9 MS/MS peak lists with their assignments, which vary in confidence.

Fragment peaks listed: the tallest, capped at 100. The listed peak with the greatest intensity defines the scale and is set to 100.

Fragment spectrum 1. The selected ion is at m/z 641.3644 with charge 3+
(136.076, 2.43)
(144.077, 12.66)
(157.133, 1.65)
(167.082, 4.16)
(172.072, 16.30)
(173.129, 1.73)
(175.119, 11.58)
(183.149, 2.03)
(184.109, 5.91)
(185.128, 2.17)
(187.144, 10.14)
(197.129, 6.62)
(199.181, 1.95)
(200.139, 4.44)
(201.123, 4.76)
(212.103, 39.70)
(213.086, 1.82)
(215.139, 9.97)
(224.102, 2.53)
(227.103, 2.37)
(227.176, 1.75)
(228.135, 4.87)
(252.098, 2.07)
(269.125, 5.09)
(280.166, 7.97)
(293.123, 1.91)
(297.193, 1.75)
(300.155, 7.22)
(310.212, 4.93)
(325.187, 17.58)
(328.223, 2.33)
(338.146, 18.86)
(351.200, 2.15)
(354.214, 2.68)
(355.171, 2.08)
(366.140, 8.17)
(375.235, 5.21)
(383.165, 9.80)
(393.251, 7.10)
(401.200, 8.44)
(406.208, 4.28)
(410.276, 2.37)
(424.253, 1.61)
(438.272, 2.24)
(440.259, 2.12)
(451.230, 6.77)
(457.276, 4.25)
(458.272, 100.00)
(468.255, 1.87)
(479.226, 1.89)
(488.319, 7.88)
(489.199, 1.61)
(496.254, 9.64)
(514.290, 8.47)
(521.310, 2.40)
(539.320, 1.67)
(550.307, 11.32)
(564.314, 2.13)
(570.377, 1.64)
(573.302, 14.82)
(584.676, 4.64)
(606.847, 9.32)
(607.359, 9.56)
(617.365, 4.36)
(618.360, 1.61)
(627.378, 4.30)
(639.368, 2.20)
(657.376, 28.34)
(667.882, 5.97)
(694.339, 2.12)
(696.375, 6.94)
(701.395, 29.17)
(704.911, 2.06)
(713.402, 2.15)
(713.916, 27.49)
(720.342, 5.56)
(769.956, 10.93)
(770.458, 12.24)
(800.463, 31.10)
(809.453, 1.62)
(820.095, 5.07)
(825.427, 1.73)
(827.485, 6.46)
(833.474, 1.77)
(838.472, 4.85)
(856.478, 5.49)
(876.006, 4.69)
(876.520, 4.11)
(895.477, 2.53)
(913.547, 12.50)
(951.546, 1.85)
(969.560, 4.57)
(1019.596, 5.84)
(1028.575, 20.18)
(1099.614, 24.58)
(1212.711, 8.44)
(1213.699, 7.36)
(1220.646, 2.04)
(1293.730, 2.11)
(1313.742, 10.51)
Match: (cam)-GGPNIITLADIVKDPVSR
Chance of being right: 60%
What each peak is: 175.119 [y1] | 458.272 [y4] | 573.302 [y5] | 701.395 [y6] | 351.200 [y6++] | 800.463 [y7] | 913.547 [y8] | 457.276 [y8++] | 1028.575 [y9] | 1099.614 [y10] | 550.307 [y10++] | 606.847 [y11++] | 1313.742 [y12] | 657.376 [y12++] | 713.916 [y13++] | 770.458 [y14++] | 827.485 [y15++] | 876.006 [y16++] | 172.072 [b2] | 269.125 [b3] | 383.165 [b4] | 496.254 [b5] | 440.259 [y4-H2O] | 704.911 [y13-H2O++] | 366.140 [b4-NH3] | 479.226 [b5-NH3] | 144.077 [a2] | 355.171 [a4] | 468.255 [a5] | 157.133 [int LA-CO] | 184.109 [int PN-CO] | 185.128 [int LA] | 187.144 [int IT-CO] | 197.129 [int PV] | 199.181 [int II-CO] | 200.139 [int NI-CO] | 212.103 [int PN] | 213.086 [int DP] | 215.139 [int IT] | 227.176 [int II] | 228.135 [int NI] | 300.155 [int LAD] | 310.212 [int IIT-H2O] | 325.187 [int PNI] | 328.223 [int IIT] | 401.200 [int TLAD] | 438.272 [int PNII] | 539.320 [int PNIIT]

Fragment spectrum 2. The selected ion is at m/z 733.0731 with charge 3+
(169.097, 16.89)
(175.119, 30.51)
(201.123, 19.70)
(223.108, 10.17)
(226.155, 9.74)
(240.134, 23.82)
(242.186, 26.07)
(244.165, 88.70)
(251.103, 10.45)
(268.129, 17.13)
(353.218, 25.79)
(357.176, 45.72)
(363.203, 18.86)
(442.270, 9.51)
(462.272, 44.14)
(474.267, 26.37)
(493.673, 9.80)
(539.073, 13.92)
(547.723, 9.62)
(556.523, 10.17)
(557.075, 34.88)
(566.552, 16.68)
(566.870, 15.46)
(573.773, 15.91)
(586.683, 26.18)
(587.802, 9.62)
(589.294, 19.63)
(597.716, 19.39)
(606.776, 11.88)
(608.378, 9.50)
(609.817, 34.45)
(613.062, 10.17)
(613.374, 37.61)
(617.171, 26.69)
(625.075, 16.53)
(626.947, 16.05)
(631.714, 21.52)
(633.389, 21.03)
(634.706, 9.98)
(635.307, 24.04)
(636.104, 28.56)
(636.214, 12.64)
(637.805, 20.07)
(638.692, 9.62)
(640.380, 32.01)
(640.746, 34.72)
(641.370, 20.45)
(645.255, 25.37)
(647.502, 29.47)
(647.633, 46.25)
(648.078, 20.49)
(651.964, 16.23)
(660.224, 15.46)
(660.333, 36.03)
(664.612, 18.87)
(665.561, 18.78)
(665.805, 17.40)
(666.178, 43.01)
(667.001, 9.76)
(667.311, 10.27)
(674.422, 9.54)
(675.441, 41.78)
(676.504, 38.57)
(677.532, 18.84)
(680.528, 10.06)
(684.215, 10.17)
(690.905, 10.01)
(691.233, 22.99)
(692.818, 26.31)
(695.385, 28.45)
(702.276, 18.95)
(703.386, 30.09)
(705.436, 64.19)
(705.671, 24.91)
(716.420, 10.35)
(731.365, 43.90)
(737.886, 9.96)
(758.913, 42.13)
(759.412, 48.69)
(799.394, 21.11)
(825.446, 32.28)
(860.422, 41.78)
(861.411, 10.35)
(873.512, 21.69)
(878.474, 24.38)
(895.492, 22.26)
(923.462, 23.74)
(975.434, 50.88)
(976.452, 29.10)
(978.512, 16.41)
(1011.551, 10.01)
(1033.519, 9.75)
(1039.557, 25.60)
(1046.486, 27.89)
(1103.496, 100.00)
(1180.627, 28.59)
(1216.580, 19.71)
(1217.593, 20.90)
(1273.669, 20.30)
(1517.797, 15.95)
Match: no reliable match

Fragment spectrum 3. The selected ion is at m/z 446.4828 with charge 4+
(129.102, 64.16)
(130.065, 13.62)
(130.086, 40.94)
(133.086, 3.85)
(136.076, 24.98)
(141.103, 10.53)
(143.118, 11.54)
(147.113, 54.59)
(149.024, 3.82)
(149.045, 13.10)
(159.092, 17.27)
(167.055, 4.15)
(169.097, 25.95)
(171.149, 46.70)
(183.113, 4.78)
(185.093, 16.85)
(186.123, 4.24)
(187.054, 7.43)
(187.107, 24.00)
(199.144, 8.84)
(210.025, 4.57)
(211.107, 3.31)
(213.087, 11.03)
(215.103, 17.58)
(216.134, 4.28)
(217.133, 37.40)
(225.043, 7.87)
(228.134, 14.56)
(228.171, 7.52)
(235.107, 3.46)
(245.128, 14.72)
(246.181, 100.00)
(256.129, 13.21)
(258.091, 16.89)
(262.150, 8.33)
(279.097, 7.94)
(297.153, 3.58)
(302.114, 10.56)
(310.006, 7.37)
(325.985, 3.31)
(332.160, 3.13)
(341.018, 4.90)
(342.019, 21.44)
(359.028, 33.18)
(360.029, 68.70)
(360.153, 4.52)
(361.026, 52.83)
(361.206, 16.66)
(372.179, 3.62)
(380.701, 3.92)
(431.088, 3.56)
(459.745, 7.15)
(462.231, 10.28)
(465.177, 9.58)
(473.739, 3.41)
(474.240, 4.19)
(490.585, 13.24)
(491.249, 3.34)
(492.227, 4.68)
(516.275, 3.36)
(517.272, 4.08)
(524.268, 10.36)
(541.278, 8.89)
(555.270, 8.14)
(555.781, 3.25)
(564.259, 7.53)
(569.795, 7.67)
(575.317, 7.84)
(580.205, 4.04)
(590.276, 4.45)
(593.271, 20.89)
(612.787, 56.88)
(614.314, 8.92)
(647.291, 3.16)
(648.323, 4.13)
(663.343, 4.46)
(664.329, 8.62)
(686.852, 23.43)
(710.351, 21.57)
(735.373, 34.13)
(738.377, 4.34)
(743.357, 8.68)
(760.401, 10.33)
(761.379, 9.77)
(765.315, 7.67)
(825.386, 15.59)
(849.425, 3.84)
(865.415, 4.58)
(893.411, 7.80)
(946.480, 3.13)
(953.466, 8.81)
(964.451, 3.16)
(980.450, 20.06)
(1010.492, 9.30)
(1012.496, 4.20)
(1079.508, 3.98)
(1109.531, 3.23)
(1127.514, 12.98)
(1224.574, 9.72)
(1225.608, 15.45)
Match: VVDPFSKK(cam)DWYDVK
Chance of being right: 50%
Also possible: VVDPFSK(cam)KDWYDVK, probability 25%
These differ only in where the modification sits.
What each peak is (top candidate): 147.113 [y1] | 246.181 [y2] | 361.206 [y3] | 524.268 [y4] | 710.351 [y5] | 825.386 [y6] | 1010.492 [y7] | 569.795 [y8++] | 1225.608 [y9] | 686.852 [y10++] | 735.373 [y11++] | 490.585 [y11+++] | 199.144 [b2] | 129.102 [y1-H2O] | 130.086 [y1-NH3] | 228.171 [y2-H2O] | 171.149 [a2] | 332.160 [int PFS] | 360.153 [int DPF] | 465.177 [int DWY] | 516.275 [int SKK(cam)D] | 580.205 [int DWYD] | 760.401 [int PFSKK(cam)D] | 136.076 [immonium Y] | 159.092 [immonium W]

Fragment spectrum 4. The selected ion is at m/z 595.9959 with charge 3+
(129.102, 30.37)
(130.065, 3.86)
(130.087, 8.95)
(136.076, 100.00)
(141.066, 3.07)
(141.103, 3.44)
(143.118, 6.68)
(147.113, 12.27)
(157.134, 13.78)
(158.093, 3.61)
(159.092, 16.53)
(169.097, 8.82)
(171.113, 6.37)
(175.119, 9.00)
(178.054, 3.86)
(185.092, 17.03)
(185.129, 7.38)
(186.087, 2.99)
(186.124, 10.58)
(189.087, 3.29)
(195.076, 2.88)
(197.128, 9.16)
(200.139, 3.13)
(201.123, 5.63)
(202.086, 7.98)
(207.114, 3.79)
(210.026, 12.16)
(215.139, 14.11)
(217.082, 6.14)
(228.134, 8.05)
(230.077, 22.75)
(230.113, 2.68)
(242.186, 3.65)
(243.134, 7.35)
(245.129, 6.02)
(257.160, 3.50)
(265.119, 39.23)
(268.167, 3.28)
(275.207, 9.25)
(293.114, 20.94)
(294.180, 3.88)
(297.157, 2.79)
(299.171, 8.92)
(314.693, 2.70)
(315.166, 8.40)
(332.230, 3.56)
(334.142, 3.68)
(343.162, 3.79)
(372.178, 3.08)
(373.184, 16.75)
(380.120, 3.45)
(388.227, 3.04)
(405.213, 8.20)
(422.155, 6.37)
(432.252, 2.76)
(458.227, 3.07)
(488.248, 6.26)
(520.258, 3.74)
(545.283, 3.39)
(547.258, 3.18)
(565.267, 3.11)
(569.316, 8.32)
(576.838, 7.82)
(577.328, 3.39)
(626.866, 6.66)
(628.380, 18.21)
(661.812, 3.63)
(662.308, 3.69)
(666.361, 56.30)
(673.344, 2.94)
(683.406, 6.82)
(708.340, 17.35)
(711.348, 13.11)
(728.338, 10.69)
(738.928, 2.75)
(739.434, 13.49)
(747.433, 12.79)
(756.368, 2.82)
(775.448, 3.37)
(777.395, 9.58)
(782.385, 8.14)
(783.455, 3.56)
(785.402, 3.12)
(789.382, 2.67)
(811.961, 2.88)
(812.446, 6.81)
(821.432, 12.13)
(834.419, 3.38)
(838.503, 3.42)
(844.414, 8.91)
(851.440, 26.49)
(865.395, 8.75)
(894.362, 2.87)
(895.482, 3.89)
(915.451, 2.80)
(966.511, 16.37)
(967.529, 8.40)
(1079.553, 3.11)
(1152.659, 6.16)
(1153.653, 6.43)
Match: YEEIVK(cam)EVSTYIKK
Chance of being right: 70%
What each peak is: 147.113 [y1] | 275.207 [y2] | 739.434 [y6] | 838.503 [y7] | 1152.659 [y9] | 576.838 [y9++] | 747.433 [y12++] | 293.114 [b2] | 422.155 [b3] | 129.102 [y1-H2O] | 130.087 [y1-NH3] | 265.119 [a2] | 372.178 [int EEI] | 136.076 [immonium Y] | 1153.653 [y9 isotope]

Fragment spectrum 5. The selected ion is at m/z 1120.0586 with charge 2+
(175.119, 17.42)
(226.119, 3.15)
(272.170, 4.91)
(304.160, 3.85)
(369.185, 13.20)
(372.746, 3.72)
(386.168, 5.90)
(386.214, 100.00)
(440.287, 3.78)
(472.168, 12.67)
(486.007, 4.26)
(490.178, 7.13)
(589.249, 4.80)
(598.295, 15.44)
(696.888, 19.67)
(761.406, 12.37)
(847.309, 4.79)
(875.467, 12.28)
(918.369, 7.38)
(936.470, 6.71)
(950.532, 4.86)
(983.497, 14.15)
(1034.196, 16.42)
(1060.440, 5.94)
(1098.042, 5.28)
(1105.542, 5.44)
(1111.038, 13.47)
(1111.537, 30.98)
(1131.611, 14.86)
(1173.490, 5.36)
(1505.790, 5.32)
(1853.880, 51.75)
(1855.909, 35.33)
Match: (cam)-SESEVEEAAAIIAQRPDNPR
Chance of being right: 60%
Also possible: SE(cam)SEVEEAAAIIAQRPDNPR, probability 10%
These differ only in where the modification sits.
What each peak is (top candidate): 175.119 [y1] | 272.170 [y2] | 386.214 [y3] | 598.295 [y5] | 696.888 [y13++] | 761.406 [y14++] | 875.467 [y16++] | 983.497 [y18++] | 490.178 [b4] | 589.249 [b5] | 918.369 [b8] | 1060.440 [b10] | 1853.880 [b17] | 369.185 [y3-NH3] | 936.470 [y8-NH3] | 472.168 [b4-H2O] | 1111.038 [precursor-H2O++] | 1111.537 [precursor-NH3++]

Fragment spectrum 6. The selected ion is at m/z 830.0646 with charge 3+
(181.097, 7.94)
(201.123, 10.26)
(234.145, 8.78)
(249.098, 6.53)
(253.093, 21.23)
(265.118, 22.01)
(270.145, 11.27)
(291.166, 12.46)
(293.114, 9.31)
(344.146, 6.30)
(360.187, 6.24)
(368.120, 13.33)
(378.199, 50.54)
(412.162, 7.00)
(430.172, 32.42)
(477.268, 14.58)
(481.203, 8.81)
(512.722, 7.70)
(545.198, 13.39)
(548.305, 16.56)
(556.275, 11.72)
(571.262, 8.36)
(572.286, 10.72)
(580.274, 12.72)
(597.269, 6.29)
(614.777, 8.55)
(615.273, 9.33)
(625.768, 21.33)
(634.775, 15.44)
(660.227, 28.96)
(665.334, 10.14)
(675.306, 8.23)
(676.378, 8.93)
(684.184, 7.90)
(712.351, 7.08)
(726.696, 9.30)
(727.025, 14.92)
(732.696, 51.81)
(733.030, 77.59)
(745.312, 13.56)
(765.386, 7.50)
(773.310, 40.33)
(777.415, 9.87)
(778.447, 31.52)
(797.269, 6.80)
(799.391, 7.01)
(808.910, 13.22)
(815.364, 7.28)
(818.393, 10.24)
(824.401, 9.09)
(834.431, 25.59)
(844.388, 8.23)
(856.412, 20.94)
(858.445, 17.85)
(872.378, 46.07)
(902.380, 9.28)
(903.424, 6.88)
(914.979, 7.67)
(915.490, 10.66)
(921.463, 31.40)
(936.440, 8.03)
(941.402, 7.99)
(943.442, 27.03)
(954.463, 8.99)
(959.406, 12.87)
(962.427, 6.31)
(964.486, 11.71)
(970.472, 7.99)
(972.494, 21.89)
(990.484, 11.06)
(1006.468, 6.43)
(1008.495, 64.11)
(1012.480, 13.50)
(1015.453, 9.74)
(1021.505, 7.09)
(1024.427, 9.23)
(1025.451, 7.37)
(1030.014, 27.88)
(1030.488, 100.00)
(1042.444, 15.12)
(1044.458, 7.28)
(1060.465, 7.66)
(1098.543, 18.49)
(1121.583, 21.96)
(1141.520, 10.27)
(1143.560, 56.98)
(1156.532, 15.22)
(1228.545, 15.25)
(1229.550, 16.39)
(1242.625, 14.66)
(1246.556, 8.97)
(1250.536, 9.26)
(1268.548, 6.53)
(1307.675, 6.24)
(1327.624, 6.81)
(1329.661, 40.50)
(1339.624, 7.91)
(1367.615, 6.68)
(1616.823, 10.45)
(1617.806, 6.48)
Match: none found

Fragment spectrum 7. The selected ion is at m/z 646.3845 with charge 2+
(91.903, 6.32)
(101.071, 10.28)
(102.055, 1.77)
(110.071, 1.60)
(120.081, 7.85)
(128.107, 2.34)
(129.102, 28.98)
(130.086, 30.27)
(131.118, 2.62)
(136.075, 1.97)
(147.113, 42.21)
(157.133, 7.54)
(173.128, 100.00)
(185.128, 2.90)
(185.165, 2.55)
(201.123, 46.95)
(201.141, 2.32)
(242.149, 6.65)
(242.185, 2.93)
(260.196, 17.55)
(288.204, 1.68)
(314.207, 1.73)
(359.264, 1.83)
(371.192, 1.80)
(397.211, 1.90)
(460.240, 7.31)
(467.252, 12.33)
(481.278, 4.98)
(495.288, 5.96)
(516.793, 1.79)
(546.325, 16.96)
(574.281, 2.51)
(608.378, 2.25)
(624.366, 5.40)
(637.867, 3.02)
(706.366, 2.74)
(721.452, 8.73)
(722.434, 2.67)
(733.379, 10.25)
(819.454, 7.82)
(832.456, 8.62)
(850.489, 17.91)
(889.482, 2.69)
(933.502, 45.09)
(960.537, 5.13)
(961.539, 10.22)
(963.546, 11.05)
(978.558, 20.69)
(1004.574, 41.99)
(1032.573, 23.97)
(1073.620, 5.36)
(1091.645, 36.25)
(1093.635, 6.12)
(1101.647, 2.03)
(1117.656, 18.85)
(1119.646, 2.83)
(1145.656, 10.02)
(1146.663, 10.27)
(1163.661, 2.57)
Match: TVLQELINVLK and a sodium ion in place of a proton (+21.982 Da), position not fixed by the fragments
Chance of being right: 90%
What each peak is: 147.113 [y1] | 260.196 [y2] | 359.264 [y3] | 850.489 [y7] | 978.558 [y8] | 1091.645 [y9] | 546.325 [y9++] | 201.123 [b2] | 314.207 [b3] | 706.366 [b6] | 819.454 [b7] | 933.502 [b8] | 1032.573 [b9] | 1145.656 [b10] | 129.102 [y1-H2O] | 130.086 [y1-NH3] | 242.185 [y2-H2O] | 960.537 [y8-H2O] | 961.539 [y8-NH3] | 1073.620 [y9-H2O] | 173.128 [a2] | 1004.574 [a9] | 1117.656 [a10] | 637.867 [precursor-NH3++] | 242.149 [int LQ] | 101.071 [immonium Q] | 1146.663 [b10 isotope]

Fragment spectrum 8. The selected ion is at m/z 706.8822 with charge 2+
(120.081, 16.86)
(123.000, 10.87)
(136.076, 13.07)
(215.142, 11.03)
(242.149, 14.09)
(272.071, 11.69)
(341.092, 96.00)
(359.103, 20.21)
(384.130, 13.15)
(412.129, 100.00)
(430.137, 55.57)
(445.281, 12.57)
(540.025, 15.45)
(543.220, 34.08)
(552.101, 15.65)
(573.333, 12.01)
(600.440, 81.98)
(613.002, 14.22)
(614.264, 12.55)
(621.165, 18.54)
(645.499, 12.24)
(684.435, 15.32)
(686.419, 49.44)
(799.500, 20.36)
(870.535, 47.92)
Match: C(cam)Q(-nh3)SALAILQNALK
Chance of being right: 75%
What each peak is: 445.281 [y4] | 573.333 [y5] | 686.419 [y6] | 799.500 [y7] | 870.535 [y8] | 272.071 [b2] | 359.103 [b3] | 430.137 [b4] | 543.220 [b5] | 614.264 [b6] | 341.092 [b3-H2O] | 412.129 [b4-H2O] | 242.149 [int LQ]

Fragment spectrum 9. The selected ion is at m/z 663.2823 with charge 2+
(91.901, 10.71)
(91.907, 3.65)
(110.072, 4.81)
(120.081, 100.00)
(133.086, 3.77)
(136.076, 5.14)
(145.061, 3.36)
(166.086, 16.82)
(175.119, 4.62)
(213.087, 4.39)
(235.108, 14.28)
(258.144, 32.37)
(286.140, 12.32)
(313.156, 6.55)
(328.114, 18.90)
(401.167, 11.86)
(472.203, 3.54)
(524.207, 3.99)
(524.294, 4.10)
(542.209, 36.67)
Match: (cam)-DLDAPDDVDFF
Chance of being right: 50%
Also possible: D(cam)LDAPDDVDFF, probability 20%
These differ only in where the modification sits.
What each peak is (top candidate): 166.086 [y1] | 313.156 [y2] | 286.140 [b2] | 401.167 [b3] | 472.203 [b4] | 145.061 [a1] | 258.144 [a2] | 213.087 [int PD] | 328.114 [int PDD] | 542.209 [int PDDVD] | 120.081 [immonium F]

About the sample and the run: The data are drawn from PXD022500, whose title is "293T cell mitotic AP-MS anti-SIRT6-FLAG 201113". Sampled organism(s): Homo sapiens. Paclitaxel-arrested 293T cells lysed, anti-FLAG immunoprecipitation, SDS-PAGE, in-gel tryptic digestion; nano-LC C18 120 min gradient, Q Exactive HF-X DDA, ion trap CID MS/MS; Sequest HT/Proteome Discoverer and SAINT scoring. Experimental condition: strain: HEK293T; material: cells; treatment: paclitaxel (mitotic arrest); time: mitosis; medium: DMEM with 10% fetal bovine serum; extract: anti-FLAG immunoprecipitation, in-gel digest. Enzyme used for proteolysis: trypsin. The fragmentation method was HCD.